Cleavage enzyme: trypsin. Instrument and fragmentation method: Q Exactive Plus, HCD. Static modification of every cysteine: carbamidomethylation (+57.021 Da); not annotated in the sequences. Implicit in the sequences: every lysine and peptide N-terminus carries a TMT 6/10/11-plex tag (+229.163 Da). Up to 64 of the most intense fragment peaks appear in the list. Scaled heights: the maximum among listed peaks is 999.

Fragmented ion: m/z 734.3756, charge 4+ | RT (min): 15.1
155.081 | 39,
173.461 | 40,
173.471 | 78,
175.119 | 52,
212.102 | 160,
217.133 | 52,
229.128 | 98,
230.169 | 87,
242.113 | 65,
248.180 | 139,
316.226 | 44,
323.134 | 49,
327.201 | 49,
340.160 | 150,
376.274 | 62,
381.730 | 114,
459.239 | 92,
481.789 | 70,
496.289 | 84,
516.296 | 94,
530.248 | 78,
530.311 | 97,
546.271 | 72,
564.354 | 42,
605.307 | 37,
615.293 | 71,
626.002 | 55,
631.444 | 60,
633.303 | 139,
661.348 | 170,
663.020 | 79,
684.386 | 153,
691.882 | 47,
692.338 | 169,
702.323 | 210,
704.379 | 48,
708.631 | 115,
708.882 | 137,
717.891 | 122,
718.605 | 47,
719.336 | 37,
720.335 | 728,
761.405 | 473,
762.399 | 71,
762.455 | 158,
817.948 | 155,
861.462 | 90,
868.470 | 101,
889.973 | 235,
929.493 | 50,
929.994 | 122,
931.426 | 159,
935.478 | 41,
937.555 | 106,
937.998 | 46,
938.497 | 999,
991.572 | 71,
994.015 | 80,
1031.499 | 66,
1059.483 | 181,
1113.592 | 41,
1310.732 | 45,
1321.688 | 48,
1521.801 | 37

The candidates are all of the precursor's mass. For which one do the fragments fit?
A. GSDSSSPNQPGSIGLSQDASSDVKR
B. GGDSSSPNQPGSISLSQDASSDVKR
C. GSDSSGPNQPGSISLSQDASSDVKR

B

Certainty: 99%
Peak annotations:
m/z 155.081: internal PG
m/z 175.119: y1
m/z 212.102: internal PN
m/z 230.169: intact tag
m/z 242.113: internal PGS
m/z 316.226: y3^2+
m/z 340.160: internal PNQ
m/z 459.239: b3
m/z 496.289: y7^2+
m/z 546.271: b4
m/z 605.307: a5
m/z 615.293: b5-H2O
m/z 626.002: y16^3+
m/z 631.444: y3
m/z 633.303: b5
m/z 661.348: y10^2+
m/z 692.338: a6
m/z 702.323: b6-H2O
m/z 708.882: y11-H2O^2+
m/z 717.891: y11^2+
m/z 720.335: b6
m/z 761.405: y12^2+
m/z 817.948: y13^2+
m/z 861.462: y14^2+
m/z 889.973: y15^2+
m/z 929.493: y16-H2O^2+
m/z 929.994: y16-NH3^2+
m/z 931.426: b8
m/z 938.497: y16^2+
m/z 991.572: y7
m/z 994.015: y17-NH3^2+
m/z 1031.499: a9
m/z 1059.483: b9
m/z 1321.688: y10
m/z 1521.801: y12